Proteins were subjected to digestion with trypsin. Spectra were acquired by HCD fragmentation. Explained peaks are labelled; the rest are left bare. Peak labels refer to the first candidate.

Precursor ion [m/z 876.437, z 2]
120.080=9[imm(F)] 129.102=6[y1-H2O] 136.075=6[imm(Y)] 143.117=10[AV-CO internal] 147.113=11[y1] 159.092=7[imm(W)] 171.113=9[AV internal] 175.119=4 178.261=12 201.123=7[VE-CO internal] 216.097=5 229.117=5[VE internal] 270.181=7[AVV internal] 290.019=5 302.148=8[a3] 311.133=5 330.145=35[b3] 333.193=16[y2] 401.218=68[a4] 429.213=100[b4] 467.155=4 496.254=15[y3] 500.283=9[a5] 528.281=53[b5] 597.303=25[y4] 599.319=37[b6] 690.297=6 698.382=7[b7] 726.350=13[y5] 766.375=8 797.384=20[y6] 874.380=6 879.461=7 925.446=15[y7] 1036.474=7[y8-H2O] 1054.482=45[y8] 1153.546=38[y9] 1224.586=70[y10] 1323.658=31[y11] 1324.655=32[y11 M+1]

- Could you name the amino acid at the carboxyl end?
  K, that is, lysine.

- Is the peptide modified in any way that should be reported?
  Yes. To report: cyclisation to pyroglutamate on the N-terminus.

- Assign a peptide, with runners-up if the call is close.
  [Gln->pyro-Glu]-QFAVVAVEQAETYWK
Certainty: firm

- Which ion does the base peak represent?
  It is b4 at m/z 429.213: the first 4 residues (QFAV), charge 1+.